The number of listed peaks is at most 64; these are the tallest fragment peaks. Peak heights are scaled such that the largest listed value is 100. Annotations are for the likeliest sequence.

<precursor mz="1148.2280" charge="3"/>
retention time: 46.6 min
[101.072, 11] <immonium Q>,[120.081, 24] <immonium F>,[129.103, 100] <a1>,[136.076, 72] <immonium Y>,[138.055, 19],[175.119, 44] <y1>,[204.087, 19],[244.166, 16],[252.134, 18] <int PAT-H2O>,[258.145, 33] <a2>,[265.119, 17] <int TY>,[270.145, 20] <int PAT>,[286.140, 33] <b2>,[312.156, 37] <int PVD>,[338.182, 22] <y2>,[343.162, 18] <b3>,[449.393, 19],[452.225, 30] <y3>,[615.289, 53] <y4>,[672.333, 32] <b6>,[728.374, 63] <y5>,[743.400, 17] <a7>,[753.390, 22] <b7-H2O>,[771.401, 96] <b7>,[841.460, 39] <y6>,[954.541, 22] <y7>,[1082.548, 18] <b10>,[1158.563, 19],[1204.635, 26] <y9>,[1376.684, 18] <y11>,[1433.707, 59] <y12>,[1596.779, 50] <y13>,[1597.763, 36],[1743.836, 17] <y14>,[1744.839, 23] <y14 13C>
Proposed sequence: [Carbamidomethyl]-VEGSNKVPVDPATYGQFYGGDSYIILYNYR
Confidence: 0.60
Next best: VE[Carbamidomethyl]GSNKVPVDPATYGQFYGGDSYIILYNYR [0.10]
These differ only in where the modification sits.
Observed mass: 3441.662 Da

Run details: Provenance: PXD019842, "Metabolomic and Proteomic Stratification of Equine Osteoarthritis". The specimen is from Equus caballus. Synovial fluid treated with hyaluronidase and filtered; native or ProteoMiner-depleted; trypsin (plus Lys-C for depleted) digestion; nanoLC Q Exactive, 60, 90 or 120 min gradients. Experimental condition: material: synovial fluid; extract: native (no depletion). Peptides were generated by digestion with trypsin. MS instrument: Q Exactive.